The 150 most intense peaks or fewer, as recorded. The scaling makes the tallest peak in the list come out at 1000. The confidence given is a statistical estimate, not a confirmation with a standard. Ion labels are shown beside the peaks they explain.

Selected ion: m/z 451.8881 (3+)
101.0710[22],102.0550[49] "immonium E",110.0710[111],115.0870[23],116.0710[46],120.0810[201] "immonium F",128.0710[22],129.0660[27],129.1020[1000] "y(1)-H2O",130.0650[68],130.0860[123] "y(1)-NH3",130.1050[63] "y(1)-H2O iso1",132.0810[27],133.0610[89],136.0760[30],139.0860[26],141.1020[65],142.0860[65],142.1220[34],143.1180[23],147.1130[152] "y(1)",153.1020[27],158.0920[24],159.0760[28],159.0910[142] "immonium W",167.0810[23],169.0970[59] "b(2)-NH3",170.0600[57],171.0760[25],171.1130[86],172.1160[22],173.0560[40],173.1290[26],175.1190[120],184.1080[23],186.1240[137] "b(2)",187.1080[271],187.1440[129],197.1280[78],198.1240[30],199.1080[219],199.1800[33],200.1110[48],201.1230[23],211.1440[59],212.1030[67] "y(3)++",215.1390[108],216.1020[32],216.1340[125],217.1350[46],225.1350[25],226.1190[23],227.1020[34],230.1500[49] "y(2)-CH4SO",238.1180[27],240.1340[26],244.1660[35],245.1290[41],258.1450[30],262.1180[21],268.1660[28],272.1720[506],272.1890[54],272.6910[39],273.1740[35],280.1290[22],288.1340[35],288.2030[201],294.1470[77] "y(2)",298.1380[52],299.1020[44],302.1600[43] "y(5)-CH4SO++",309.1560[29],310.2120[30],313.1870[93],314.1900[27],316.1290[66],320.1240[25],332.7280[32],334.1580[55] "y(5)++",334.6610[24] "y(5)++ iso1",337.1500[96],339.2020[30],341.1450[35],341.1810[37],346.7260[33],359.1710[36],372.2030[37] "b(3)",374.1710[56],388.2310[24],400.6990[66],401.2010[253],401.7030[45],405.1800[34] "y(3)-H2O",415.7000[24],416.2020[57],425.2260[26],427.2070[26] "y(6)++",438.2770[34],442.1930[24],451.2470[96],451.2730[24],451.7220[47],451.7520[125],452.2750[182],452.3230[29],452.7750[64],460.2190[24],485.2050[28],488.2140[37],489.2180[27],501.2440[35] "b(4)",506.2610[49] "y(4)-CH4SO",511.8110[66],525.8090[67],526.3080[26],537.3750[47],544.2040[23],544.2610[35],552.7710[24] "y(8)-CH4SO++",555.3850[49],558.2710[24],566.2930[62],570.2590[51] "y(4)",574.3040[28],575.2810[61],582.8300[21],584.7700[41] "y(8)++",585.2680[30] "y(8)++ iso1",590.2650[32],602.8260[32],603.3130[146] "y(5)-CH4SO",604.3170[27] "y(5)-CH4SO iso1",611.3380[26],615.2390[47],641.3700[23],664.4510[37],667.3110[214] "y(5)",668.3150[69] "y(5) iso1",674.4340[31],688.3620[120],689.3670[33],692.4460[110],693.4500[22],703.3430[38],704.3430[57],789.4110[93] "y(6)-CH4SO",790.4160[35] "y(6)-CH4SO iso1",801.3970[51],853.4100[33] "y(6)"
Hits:
- GKWEK(+58.01)PFEM(+15.99)K: 0.75

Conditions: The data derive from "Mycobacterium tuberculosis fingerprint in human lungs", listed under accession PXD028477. Species listed for the study: Homo sapiens and Mycobacterium tuberculosis H37Rv. Experimental condition: material: exhaled breath condensate; extract: total protein, trypsin digest. The proteins were cleaved with trypsin. Data acquired on Q Exactive HF-X.